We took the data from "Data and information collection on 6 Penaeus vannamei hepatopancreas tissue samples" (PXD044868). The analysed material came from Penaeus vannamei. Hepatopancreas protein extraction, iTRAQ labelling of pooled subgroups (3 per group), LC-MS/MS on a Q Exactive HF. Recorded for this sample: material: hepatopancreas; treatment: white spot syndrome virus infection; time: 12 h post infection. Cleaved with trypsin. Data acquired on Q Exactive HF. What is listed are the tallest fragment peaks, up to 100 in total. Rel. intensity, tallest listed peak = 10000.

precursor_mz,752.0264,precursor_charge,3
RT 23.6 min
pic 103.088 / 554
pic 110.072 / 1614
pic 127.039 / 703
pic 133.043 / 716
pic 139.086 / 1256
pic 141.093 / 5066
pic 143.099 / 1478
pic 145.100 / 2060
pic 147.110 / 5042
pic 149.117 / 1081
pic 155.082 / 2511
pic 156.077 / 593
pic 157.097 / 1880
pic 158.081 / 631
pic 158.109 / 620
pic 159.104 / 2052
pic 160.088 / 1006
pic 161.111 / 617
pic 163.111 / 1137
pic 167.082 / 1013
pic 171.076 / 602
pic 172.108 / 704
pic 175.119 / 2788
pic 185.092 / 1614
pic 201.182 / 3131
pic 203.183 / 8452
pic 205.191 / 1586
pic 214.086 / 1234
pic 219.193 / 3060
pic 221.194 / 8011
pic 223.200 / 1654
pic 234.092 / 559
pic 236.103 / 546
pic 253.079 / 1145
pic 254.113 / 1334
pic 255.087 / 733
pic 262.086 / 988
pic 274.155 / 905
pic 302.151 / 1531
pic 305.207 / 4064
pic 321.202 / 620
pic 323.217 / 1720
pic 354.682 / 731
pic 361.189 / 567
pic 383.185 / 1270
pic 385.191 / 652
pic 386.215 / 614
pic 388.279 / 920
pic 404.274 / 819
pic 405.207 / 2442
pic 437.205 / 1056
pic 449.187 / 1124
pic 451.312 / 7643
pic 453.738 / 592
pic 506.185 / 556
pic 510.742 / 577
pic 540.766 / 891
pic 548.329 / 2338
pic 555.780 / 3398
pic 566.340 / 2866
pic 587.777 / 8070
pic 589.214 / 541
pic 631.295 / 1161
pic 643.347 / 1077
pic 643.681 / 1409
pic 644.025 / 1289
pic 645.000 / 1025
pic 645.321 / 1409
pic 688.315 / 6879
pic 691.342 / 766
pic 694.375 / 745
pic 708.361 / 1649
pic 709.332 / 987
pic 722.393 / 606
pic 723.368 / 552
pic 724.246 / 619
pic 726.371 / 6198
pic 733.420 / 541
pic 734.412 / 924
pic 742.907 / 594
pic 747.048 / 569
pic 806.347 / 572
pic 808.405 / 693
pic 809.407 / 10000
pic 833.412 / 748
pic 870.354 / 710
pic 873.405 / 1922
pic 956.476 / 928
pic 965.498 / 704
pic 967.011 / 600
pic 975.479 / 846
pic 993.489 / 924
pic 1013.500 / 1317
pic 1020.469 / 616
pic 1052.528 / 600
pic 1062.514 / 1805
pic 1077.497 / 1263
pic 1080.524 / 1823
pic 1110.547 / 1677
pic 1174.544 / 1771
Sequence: TC[+57.0215]K[+304.2054]DPSSPGFM[+15.9949]C[+57.0215]DK[+304.2054]
Est. probability: 99%
Calculated monoisotopic mass: 2253.0689 Da | Share of listed intensity explained: 40% | Cleavages seen: 12 of 13 | Protein: Peritrophin-44-like protein (C7M84_000705, A0A3R7PRT5) | Protein positions: 78-91 | Precursor neutral mass: 2253.057 Da | Residues the ladder does not order: T1-C2
Peak labels: 133.043 [C(cam) immonium], 234.092 [a2], 262.086 [b2], 354.682 [y3-H2O²⁺], 405.207 [b4²⁺], 437.205 [y4²⁺], 451.312 [y1], 453.738 [b5²⁺], 510.742 [y5²⁺], 540.766 [b7²⁺], 548.329 [y2-H2O], 555.780 [y7-CH4SO²⁺], 566.340 [y2], 587.777 [y7²⁺], 631.295 [y8²⁺], 691.342 [b10²⁺], 694.375 [b3], 708.361 [y3-H2O], 726.371 [y3], 809.407 [b4], 873.405 [y4], 956.476 [y5-CH4SO], 965.498 [a6], 975.479 [b6-H2O], 993.489 [b6], 1013.500 [y6-CH4SO], 1020.469 [y5], 1052.528 [a7], 1062.514 [b7-H2O], 1077.497 [y6], 1080.524 [b7], 1110.547 [y7-CH4SO], 1174.544 [y7]